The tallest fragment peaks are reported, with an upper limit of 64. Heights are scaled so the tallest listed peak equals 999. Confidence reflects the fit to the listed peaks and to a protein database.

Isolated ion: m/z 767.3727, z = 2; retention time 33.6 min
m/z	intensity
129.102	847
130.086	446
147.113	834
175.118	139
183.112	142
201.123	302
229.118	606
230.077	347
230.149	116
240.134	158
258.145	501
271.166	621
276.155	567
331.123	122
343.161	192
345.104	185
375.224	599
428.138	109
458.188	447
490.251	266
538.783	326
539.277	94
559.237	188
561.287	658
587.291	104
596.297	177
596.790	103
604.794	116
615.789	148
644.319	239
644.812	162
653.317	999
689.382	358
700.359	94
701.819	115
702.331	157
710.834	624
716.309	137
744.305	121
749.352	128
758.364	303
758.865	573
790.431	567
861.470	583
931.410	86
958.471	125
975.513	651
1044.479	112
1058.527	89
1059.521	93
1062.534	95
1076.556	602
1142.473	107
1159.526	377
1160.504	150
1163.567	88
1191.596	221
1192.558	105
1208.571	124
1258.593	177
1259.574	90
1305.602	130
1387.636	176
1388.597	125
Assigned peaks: {"y1 +K": 147.113, "y2 +E": 276.155, "y3 +V": 375.224, "y4 +D": 490.251, "y5 +A": 561.287, "y6 +K": 689.382, "y7 +T": 790.431, "y8 +A": 861.470, "y9 +N": 975.513, "y10 +T": 1076.556, "y10++": 538.783, "y11 +D": 1191.596, "y11++": 596.297, "y12++ +N": 653.317, "y13++ +D": 710.834, "b2 +LD": 229.118, "b3 +N": 343.161, "b4 +D": 458.188, "b5 +T": 559.237, "b11": 1159.526, "b12 +V": 1258.593, "b13 +E": 1387.636, "y1-H2O": 129.102, "y1-NH3": 130.086, "y2-H2O": 258.145, "y11-H2O++": 587.291, "y12-H2O++": 644.319, "y13-H2O++": 701.819, "a2": 201.123, "prec-H2O++": 758.364, "prec-NH3++": 758.865, "int(DN)": 230.077, "int(TK)": 230.149, "int(NDT)": 331.123, "int(DND)": 345.104}
Sequence: LDNDTNATKADVEK
Certainty: high, 99%
Chemical formula: C62H104N18O27
Mass error: -0.6 ppm
Observed mass: 1532.731 Da
Stretches of unproven order: none

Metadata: Organisms in this study: Homo sapiens and Mus musculus. Digestion enzyme: trypsin. Mass spectrometer used: Q Exactive.